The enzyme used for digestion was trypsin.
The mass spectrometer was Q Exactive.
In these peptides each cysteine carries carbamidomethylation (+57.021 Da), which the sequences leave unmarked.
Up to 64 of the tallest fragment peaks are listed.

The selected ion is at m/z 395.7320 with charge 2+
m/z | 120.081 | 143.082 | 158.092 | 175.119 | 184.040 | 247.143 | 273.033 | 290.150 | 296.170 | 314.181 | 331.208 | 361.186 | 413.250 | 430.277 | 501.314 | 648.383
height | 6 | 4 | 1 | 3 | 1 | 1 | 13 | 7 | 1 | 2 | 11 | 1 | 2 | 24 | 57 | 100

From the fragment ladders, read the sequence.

For the precursor at m/z 395.7320 in charge state 2+, the neutral mass is 789.449 Da.

y series | from C-terminus | start H2O + H+ (19.018):
y1 175.119: +156.101 = R
y? 331.208: +156.089 = a gap, perhaps R, or G + V
y? 430.277: +99.069 = V
y? 501.314: +71.037 = A
y? 648.383: +147.069 = F
Interval from the last y ion to the full peptide (MH+): 142.07 = tentatively A + A

b series, reading in from the N-terminus, initial value a proton (1.007):
b? 143.082: +142.075 = tentatively A + A
b? 290.150: +147.068 = F
b? 361.186: +71.036 = A

Putting the steps together: [142.075 Da]FAV[156.089 Da]R. This is not a full sequence.

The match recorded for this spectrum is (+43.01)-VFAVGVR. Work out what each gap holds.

Gap 142.075 -> (+43.01)-V (142.074)
Gap 156.089 -> GV (156.090)
The peptide's calculated mass is 789.450 Da.

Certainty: high, 85%
Identified fragments:
120.081	imm. F
143.082	b1
158.092	y1-NH3
175.119	y1
290.150	b2
314.181	y3-NH3
331.208	y3
361.186	b3
413.250	y4-NH3
430.277	y4
501.314	y5
648.383	y6